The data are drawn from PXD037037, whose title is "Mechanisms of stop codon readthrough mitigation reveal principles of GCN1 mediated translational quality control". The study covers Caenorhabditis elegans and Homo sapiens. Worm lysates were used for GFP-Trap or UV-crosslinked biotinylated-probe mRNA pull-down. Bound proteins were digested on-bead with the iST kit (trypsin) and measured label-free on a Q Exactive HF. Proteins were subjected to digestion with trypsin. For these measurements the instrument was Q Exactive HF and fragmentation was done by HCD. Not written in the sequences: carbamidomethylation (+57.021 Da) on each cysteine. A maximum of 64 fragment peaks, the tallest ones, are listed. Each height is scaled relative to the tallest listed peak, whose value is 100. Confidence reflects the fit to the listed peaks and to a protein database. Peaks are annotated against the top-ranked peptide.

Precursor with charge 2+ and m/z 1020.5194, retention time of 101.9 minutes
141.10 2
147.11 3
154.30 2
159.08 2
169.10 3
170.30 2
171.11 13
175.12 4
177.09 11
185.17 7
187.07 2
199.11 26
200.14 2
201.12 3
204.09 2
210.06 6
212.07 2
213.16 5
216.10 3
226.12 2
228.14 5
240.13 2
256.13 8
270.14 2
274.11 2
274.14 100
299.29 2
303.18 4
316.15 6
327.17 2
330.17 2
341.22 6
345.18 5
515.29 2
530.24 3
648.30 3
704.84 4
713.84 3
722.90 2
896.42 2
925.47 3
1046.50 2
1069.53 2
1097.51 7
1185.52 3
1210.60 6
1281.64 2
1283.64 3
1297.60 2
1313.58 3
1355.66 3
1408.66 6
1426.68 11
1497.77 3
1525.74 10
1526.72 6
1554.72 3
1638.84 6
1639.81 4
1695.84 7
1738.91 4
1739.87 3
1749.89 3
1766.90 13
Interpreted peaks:
141.10 AP-CO internal
159.08 y2-H2O
169.10 AP internal
171.11 LG internal
177.09 y2
185.17 a2
199.11 PT internal
201.12 LS internal
213.16 b2
216.10 QS internal
226.12 GAP internal
228.14 VQ internal
256.13 y3-H2O
274.14 y3
316.15 SEV internal
327.17 y4-H2O
330.17 LSE internal
341.22 b3
345.18 y4
515.29 y6
704.84 b13-H2O^2
713.84 b13^2
1069.53 a10
1097.51 b10
1210.60 b11
1408.66 b13-H2O
1426.68 b13
1525.74 b14
1638.84 b15
1695.84 b16
1738.91 a17
1749.89 b17-NH3
1766.90 b17
Sequence: IVQSTTNSEHLSEVLGAPTG
P(correct): 0.99
Molecular formula: C86H142N24O33; Matched intensity: 78%; Backbone bonds with an ion: 10 of 19; Protein match: EGF-like domain-containing protein (kola-2, Q21850); Protein's organism: Caenorhabditis elegans; Precursor neutral mass: 2039.024 Da; Specificity: one end was not made by the enzyme; Residues the ladder does not order: I1-V2, S4-H10, S12-E13, T19-G20